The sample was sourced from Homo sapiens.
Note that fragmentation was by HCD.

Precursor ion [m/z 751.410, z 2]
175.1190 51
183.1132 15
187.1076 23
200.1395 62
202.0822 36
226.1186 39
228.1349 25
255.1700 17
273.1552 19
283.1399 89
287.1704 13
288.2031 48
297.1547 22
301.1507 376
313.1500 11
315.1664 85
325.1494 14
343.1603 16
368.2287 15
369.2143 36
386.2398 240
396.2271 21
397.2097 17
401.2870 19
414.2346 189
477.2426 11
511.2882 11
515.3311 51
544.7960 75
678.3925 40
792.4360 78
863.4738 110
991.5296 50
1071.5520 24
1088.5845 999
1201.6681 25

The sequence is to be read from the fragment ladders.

Neutral precursor mass: 1500.805 Da, from m/z 751.410 at charge 2+.

y-ion ladder, read starting at the C-terminus, from H2O plus a proton (19.018):
y1 175.1190: +156.1012 = R
y2 288.2031: +113.0841 = L/I
y3 401.2870: +113.0839 = L/I
y4 515.3311: +114.0441 = N
y5 678.3925: +163.0614 = Y
y6 792.4360: +114.0435 = N
y7 863.4738: +71.0378 = A
y8 991.5296: +128.0558 = Q
y9 1088.5845: +97.0549 = P
y10 1201.6681: +113.0836 = L/I
Mass difference, last y ion to MH+: 300.14 = an open gap

We read the b series from the N-terminus, starting from a proton (1.007):
b2 187.1076: +186.1003 = possibly S + V
b3 301.1507: +114.0431 = N
b4 414.2346: +113.0839 = L/I
b5 511.2882: +97.0536 = P

From these steps alone: [186.1003 Da]NLPQANYNLLR. Mass does not tell L from I, so L stands for either.

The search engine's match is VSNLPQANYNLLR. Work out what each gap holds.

VS accounts for the 186.1003 gap (calc. 186.100).
Its calculated mass is 1500.805 Da, and the precursor gives 1500.805.

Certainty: 99%
Fragment ions: y1 at 175.1190, y2 at 288.2031, y3 at 401.2870, y4 at 515.3311, y5 at 678.3925, y6 at 792.4360, y7 at 863.4738, y8 at 991.5296, y9 at 1088.5845, y9(2+) at 544.7960, y10 at 1201.6681, b2 at 187.1076, b3 at 301.1507, b4 at 414.2346, b5 at 511.2882, y9-NH3 at 1071.5520, b3-H2O at 283.1399, b4-H2O at 396.2271, b4-NH3 at 397.2097, a3 at 273.1552, a4 at 386.2398, int(NL-CO) at 200.1395, int(SN) at 202.0822, int(PQ) at 226.1186, int(NL) at 228.1349, int(PQA) at 297.1547, int(SNL) at 315.1664